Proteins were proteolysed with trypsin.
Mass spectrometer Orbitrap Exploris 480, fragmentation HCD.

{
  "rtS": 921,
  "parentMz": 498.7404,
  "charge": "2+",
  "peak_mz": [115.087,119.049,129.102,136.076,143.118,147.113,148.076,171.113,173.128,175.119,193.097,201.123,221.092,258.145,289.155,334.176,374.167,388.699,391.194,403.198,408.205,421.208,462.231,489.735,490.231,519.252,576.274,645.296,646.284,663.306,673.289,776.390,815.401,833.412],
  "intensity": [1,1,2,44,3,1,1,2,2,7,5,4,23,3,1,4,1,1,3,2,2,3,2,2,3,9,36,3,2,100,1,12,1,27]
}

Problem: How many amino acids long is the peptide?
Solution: Its length is 10 residues.

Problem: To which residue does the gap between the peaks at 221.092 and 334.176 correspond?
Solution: The interval measures 113.084 and matches leucine or isoleucine (L/I), residue mass 113.084.

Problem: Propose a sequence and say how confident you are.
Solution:
- YGISGGASER, probability 99%

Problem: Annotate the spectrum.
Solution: 136.076 [immonium Y] | 143.118 [internal GI-28] | 171.113 [internal GI] | 173.128 [internal IS-28] | 175.119 [y1] | 193.097 [a2] | 201.123 [internal IS] | 221.092 [b2] | 258.145 [internal GIS] | 334.176 [b3] | 374.167 [y3-17] | 388.699 [y8(2+)] | 391.194 [y3] | 403.198 [b4-18] | 408.205 [y9-18(2+)] | 421.208 [b4] | 462.231 [y4] | 489.735 [precursor-18(2+)] | 490.231 [precursor-17(2+)] | 519.252 [y5] | 576.274 [y6] | 645.296 [y7-18] | 646.284 [y7-17] | 663.306 [y7] | 776.390 [y8] | 815.401 [y9-18] | 833.412 [y9]